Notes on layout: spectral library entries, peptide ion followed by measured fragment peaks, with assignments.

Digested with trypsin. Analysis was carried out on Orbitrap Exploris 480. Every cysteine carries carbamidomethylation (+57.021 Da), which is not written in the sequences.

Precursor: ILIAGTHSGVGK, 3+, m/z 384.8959
110.071   16 "imm H"; 112.087   4
120.081   12; 129.102   16 "y1-H2O"
130.086   6 "y1-NH3"; 136.076   10
139.021   6; 147.113   8 "y1"
157.108   3; 157.133   13
173.128   17; 175.119   35
186.123   4 "y2-H2O"; 187.108   6 "y2-NH3"
199.071   6; 199.180   52 "a2"
201.124   5; 204.134   8 "y2"
227.175   17 "b2"; 229.119   3
251.151   5; 315.177   4
349.234   3; 360.225   5 "y4"
367.078   4; 367.245   5
368.229   3; 369.249   6
395.204   19; 447.256   14 "y5"
454.204   4; 470.261   5
494.272   9; 527.282   6
539.257   6; 551.292   8
553.262   4; 555.276   5
581.257   4; 582.298   3
584.315   22 "y6"; 592.284   3
595.356   3; 610.295   9
613.367   13; 650.362   12
656.350   3; 660.345   9
667.316   5; 685.358   11 "y7"
710.420   6; 716.371   10
724.379   5 "y8-H2O"; 733.404   4
742.383   46 "y8"; 752.441   11
795.412   22 "y9-H2O"; 813.421   100 "y9"
848.424   31; 926.504   11 "y10"
933.450   4; 943.496   6
961.509   45; 1048.536   3
Confidence: 0.99

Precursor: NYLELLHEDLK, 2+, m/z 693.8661
110.071   16 "imm H"; 120.081   39
129.102   29 "y1-H2O"; 130.086   14 "y1-NH3"
136.076   59 "imm Y"; 146.060   8
147.113   27 "y1"; 165.102   8
166.053   16; 175.119   13
197.129   8; 199.181   8
200.103   10; 200.139   11
215.139   12 "internal LE-CO"; 216.098   10
228.134   10; 233.093   14
243.134   11 "internal LE"; 250.119   100 "a2"
260.197   31 "y2"; 272.175   8
276.135   13; 278.114   37 "b2"
279.137   12; 301.174   10
356.218   11 "internal LEL"; 382.136   14 "internal HED"
391.198   30 "b3"; 414.214   14
461.173   8; 486.293   17
493.277   8 "internal ELLH"; 495.220   18 "internal LHED"
504.266   15 "y4"; 520.240   15 "b4"
599.334   15; 608.304   15
623.315   9 "y5-H2O"; 641.325   55 "y5"
715.410   18; 721.389   8
735.408   8; 737.344   14
754.410   39 "y6"; 770.340   10
821.442   9; 828.492   10
829.429   24; 839.442   14
850.429   31; 867.490   59 "y7"
883.417   10; 910.488   9
929.542   17; 931.464   14
963.515   10; 968.510   8
978.527   24 "y8-H2O"; 996.536   81 "y8"
1060.583   17; 1109.621   92 "y9"
1127.533   19 "b9"; 1189.624   23
Confidence: 0.99

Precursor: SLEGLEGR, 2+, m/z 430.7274
110.071   24; 120.081   18
129.102   66; 130.086   16
136.076   31; 143.118   5
147.113   25; 159.091   6
173.128   82 "a2"; 175.119   24 "y1"
187.071   6; 196.144   15
197.129   7; 201.123   21 "b2"
207.124   12; 208.953   18
210.950   8; 215.632   8
219.113   14; 224.139   8
232.141   15 "y2"; 235.119   9
244.166   11; 258.145   6
260.197   15; 265.148   15
267.117   9; 274.188   9
276.156   5; 294.181   10
306.156   5; 311.145   6
315.176   9; 339.112   6
342.202   5; 360.029   11
361.183   8 "y3"; 387.271   28
449.214   9; 451.230   7
458.251   45; 470.307   5
486.340   7; 501.293   5
529.288   7; 531.288   57 "y5"
543.361   12; 564.240   45
567.277   15; 599.350   6
603.251   6; 617.352   10
634.298   5; 635.271   9
642.318   17 "y6-H2O"; 656.372   9
658.388   12; 660.331   100 "y6"
674.287   11; 677.446   6
698.315   7; 725.396   6
730.435   13; 807.323   10
Confidence: 0.95

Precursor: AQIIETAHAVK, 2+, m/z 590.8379
110.071   14 "imm H"; 115.086   2
120.081   5; 129.102   15 "y1-H2O"
130.050   2; 130.086   7 "y1-NH3"
136.076   5; 147.113   12 "y1"
155.081   3; 166.050   6
175.119   6; 183.076   28 "b2-NH3"
191.118   4; 199.181   9 "internal II-CO"
200.103   100 "b2"; 200.139   3
209.103   4 "internal AH"; 214.155   3
227.175   3 "internal II"; 246.182   3 "y2"
280.140   3 "internal AHA"; 308.172   2 "internal HAV"
313.187   26 "b3"; 317.219   5 "y3"
343.207   5; 344.100   4
361.190   3; 361.692   4
373.208   5; 381.189   4 "internal TAHA"
434.748   3 "y8 2+"; 439.195   2 "internal ETAH"
443.272   2; 454.278   15 "y4"
471.267   3; 480.256   3
492.222   3; 510.230   11
524.283   4; 525.314   9 "y5"
552.276   7; 601.329   4
602.335   6; 609.298   11
623.315   19; 626.362   26 "y6"
637.367   5; 649.310   3
665.360   12; 694.331   2
722.383   18; 736.398   21
755.404   63 "y7"; 778.350   3
807.471   5; 835.467   17
850.478   4 "y8-H2O"; 868.488   97 "y8"
963.432   11; 963.563   5 "y9-H2O"
981.572   84 "y9"; 1091.608   11
1131.560   3; 1145.621   8
Confidence: 0.99